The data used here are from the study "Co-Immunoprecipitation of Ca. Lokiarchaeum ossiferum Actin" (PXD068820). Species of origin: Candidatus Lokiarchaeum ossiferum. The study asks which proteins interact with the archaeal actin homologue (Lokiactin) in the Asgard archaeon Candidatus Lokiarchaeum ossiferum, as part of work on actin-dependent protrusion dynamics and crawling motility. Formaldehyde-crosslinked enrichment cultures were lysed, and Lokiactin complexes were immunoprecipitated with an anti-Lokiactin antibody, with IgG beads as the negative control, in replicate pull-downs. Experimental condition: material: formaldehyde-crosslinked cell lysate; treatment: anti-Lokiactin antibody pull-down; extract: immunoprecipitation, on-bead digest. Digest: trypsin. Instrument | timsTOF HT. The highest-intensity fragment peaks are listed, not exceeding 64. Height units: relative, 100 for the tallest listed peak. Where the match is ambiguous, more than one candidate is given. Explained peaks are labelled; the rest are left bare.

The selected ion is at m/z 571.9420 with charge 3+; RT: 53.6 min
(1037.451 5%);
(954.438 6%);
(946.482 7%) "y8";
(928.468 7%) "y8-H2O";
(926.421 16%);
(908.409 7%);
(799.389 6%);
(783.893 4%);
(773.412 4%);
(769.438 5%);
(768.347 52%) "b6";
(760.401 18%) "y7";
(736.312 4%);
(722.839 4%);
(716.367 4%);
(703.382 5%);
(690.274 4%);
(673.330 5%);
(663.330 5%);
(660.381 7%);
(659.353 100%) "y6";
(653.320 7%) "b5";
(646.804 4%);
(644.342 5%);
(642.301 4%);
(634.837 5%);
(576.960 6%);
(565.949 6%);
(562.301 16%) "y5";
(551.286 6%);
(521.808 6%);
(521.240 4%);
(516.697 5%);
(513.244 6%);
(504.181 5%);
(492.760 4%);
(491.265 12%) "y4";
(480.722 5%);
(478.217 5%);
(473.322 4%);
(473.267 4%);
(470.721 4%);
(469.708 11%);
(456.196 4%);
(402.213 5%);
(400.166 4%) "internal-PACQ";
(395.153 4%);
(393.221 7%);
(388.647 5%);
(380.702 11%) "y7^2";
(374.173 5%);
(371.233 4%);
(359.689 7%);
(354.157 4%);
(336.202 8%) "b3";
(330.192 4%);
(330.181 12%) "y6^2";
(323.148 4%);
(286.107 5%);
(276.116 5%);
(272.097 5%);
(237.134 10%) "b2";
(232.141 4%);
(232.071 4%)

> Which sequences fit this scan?
- HVVWMDWTPACQLK | 99%

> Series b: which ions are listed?
b2, b3, b5 and b6.

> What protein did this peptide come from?
SCP2 domain-containing protein (NEF87_001315, A0ABY6HND2), residues 117 to 130.

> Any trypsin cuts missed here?
It has none.

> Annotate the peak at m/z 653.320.
What appears at m/z 653.320 is b5, namely the first 5 residues (HVVWM), charge 1+.